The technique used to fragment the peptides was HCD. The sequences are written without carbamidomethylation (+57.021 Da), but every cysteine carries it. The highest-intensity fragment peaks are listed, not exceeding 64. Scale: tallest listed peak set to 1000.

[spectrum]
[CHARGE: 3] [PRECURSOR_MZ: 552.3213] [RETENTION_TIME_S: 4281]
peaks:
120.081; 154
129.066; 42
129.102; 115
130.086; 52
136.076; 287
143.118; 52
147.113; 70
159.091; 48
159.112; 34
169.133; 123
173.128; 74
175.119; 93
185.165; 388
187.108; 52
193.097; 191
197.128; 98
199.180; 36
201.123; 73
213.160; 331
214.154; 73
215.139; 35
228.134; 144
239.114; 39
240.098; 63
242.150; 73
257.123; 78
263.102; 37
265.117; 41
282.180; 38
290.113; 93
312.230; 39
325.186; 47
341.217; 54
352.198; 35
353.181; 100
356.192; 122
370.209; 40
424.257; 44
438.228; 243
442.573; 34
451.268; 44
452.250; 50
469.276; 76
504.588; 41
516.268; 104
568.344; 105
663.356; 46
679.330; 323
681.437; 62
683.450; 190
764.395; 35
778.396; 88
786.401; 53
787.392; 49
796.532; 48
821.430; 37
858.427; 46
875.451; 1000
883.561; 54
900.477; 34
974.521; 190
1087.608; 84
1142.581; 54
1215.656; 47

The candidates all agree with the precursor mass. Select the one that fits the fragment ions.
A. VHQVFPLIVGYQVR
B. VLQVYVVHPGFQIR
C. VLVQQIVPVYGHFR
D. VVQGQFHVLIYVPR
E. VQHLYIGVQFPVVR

The answer is C. Matched fragment ions of the b and y series: 1 for A, 4 for B, 12 for C, 1 for D and 3 for E.

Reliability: 0.90
Ion assignments:
120.081,F immonium
136.076,Y immonium
169.133,internal VP-CO
175.119,y1
185.165,a2
197.128,internal VP
213.160,b2
214.154,internal QI-CO
228.134,internal VQ
242.150,internal QI
257.123,internal QQ
312.230,b3
341.217,internal LVQ
356.192,internal VQQ
370.209,internal QQI
438.228,y7 2+
469.276,internal LVQQ
516.268,y4
568.344,b5
679.330,y5
778.396,y6
858.427,y7-NH3
875.451,y7
974.521,y8
1087.608,y9
1215.656,y10